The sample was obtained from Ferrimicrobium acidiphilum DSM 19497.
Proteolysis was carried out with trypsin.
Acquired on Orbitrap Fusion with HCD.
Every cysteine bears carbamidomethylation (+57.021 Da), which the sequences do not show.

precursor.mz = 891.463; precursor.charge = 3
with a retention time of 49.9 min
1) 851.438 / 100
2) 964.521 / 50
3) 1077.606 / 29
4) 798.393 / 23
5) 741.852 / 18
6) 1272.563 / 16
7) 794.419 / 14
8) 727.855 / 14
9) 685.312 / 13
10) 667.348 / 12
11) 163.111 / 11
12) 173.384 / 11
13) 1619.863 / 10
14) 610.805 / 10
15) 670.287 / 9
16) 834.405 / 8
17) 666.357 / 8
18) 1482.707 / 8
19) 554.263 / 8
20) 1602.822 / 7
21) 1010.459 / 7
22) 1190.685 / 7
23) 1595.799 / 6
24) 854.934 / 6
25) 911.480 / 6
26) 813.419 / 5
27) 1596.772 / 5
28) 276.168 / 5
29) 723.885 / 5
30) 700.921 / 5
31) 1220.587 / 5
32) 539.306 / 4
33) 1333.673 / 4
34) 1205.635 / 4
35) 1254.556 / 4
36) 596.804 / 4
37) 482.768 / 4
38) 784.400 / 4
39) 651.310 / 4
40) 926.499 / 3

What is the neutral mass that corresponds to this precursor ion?
2671.367 Da. Working: subtract the proton mass 1.00728 from the m/z, then multiply by 3.

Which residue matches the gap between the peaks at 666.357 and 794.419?
Subtraction gives 128.062, which matches the residue mass of glutamine (Q) (128.059).

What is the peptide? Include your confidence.
FDPYFKPDFDPLLLLGQNYLTR (confidence 0.99)

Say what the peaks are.
851.44 y7
964.52 y8
1077.61 y9
798.39 b6
741.85 b12++
1272.56 b10
794.42 y6
685.31 b11++
670.29 b5
834.41 y7-NH3
666.36 y5
1482.71 b12
1010.46 b8
1190.69 y10
1595.80 b13
854.93 b14++
911.48 b15++
276.17 y2
700.92 y12++
539.31 y9++
1205.64 y20++
1254.56 b10-H2O
482.77 y8++

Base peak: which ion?
Peak at m/z 851.438, assigned y7: the last 7 residues (GQNYLTR), charge 1+.

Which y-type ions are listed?
y2, y5, y6, y7, y8, y9, y10, y12 and y20.

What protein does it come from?
Hyaluronan synthase (hyaD1, A0A0D8FVD0), residues 254 to 275.

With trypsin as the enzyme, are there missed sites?
Zero.